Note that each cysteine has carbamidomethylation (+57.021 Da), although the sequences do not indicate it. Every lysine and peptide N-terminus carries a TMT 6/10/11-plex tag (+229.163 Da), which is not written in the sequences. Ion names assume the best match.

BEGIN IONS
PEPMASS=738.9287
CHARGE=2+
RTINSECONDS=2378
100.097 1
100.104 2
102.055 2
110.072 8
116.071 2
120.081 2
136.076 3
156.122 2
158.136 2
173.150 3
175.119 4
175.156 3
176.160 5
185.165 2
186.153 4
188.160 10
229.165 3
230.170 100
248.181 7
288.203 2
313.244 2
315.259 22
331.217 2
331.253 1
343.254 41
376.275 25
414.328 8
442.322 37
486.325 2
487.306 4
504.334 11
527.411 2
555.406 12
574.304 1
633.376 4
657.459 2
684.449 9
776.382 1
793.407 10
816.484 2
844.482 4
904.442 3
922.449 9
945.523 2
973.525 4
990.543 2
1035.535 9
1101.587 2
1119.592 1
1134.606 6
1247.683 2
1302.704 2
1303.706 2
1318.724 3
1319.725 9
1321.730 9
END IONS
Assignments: 376.275 y1 | 504.334 y2 | 633.376 y3 | 793.407 y4 | 922.449 y5 | 1035.535 y6 | 1134.606 y7 | 343.254 b1 | 442.322 b2 | 555.406 b3 | 684.449 b4 | 844.482 b5 | 973.525 b6 | 1101.587 b7 | 486.325 y2-H2O | 487.306 y2-NH3 | 776.382 y4-NH3 | 904.442 y5-H2O | 315.259 a1 | 414.328 a2 | 527.411 a3 | 816.484 a5 | 945.523 a6 | 102.055 E immonium | 230.170 intact tag
Proposed peptides:
1. LVIECEQK - high
PTMs: only the fixed ones
Molecular formula: C59[13C]8H115N13[15N]2O19S
Mass error: +0.3 ppm
Bond coverage: 7 of 7
Protein match: GA-binding protein alpha chain (Gabpa, Q00422)
Position in protein: 417-424
Organism: Mus musculus
Measured neutral mass: 1475.843 Da

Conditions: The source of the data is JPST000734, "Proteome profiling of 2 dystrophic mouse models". The origin of the sample is Mus musculus. Recorded for this sample: strain: C57BL/6 background; material: tibialis anterior muscle; health: mixed: healthy and Duchenne muscular dystrophy models; multiplexed genotypes: wild type, mdx, mdx52 (3 mice each); fraction: IEF fraction 56. Digestion protease: trypsin. Spectra from Q Exactive, fragmentation method HCD.